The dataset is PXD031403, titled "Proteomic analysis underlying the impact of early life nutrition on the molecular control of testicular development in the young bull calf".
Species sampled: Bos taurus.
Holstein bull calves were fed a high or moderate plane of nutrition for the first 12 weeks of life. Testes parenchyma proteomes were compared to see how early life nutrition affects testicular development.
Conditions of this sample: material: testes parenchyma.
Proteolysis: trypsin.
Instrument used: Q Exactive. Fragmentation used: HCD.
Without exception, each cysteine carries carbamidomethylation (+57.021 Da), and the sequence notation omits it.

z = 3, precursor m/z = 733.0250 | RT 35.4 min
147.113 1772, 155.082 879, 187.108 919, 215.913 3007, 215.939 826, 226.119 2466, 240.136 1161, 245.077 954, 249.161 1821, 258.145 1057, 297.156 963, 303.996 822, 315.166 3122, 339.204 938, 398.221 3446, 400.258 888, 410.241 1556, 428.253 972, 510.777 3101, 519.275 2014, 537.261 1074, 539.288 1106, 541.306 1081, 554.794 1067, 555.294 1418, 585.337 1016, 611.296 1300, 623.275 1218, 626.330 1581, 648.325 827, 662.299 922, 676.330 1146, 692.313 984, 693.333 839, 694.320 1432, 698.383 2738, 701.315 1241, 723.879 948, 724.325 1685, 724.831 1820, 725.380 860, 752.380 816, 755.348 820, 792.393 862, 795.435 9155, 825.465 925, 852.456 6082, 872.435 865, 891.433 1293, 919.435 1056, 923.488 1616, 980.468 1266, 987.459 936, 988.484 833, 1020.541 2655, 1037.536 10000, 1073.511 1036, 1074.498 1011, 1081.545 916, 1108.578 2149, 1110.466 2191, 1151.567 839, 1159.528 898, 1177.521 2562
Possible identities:
#1 GEGGPPGAAGPAGGSGPAGPP[Oxidation]GPQGVK: 0.40
#2 other: 0.60
Assigned peaks:
147.11  y1 +K
585.34  y6
698.38  y7 +P[Oxidation]
795.44  y8 +P
398.22  y8++
852.46  y9 +G
923.49  y10 +A
1020.54  y11 +P
510.78  y11++
539.29  y12++ +G
752.38  y18++
623.28  b8
694.32  b9 +A
919.44  b12 +GPA
1177.52  b16
891.43  a12
226.12  int PGA
297.16  int PGAA